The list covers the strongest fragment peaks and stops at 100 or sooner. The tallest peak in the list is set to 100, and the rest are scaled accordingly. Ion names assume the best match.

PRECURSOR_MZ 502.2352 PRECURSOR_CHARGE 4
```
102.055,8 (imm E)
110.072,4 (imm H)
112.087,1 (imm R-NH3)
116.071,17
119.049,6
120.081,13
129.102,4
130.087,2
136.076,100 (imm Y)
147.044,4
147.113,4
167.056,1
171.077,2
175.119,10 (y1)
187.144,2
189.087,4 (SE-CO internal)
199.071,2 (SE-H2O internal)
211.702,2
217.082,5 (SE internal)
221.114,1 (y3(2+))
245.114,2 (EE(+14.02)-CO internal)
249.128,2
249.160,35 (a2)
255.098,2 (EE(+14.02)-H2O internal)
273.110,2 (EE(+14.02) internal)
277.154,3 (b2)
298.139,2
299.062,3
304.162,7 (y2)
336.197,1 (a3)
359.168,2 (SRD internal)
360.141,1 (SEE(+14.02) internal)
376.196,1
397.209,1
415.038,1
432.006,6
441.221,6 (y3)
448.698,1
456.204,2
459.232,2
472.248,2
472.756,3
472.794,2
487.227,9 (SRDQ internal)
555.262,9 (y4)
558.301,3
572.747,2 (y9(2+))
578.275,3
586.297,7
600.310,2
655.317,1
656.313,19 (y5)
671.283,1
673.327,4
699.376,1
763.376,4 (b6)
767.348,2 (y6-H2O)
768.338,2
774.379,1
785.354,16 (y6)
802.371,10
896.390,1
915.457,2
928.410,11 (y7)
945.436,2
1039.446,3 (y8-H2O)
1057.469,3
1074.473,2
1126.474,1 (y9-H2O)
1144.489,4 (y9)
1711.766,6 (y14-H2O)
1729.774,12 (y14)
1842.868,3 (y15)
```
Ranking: {"YISRDQVSEE(+14.02)ETNHER": "70%", "YISRDQVSE(+14.02)EETNHER": "15%"}
Protein's organism: Bacillus subtilis; Neutral mass: 2004.912 Da

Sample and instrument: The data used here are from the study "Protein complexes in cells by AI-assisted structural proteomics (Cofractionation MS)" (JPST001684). Source organism: Bacillus subtilis subsp. subtilis str. 168. Proteolysis was carried out with trypsin. MS/MS acquired on Q Exactive.